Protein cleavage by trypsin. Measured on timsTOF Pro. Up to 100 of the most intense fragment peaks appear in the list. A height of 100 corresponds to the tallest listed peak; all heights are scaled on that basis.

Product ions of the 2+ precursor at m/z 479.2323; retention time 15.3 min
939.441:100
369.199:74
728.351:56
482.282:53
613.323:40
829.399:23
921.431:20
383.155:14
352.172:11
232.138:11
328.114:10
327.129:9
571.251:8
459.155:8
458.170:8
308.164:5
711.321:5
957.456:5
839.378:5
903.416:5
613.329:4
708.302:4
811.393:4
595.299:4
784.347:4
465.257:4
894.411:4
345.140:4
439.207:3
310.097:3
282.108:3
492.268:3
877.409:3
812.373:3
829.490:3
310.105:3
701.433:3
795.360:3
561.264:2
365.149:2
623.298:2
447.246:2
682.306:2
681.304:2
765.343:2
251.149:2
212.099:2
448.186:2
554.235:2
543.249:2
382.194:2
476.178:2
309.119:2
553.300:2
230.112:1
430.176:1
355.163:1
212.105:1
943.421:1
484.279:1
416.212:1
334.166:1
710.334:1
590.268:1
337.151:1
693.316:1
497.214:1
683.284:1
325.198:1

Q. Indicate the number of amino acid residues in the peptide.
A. Residue count: 8.

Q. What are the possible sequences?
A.
- QTDMLHGR, probability 0.99

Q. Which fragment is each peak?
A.
- 232.138: y2 +GR
- 369.199: y3 +H
- 482.282: y4 +L
- 613.323: y5 +M
- 728.351: y6 +D
- 829.399: y7 +T
- 230.112: b2 +QT
- 345.140: b3 +D
- 476.178: b4 +M
- 352.172: y3-NH3
- 465.257: y4-NH3
- 710.334: y6-H2O
- 711.321: y6-NH3
- 811.393: y7-H2O
- 812.373: y7-NH3
- 212.105: b2-H2O
- 327.129: b3-H2O
- 328.114: b3-NH3
- 458.170: b4-H2O
- 459.155: b4-NH3
- 571.251: b5-H2O
- 708.302: b6-H2O
- 765.343: b7-H2O
- 448.186: a4
- 957.456: precursor
- 251.149: int. LH
- 497.214: int. DMLH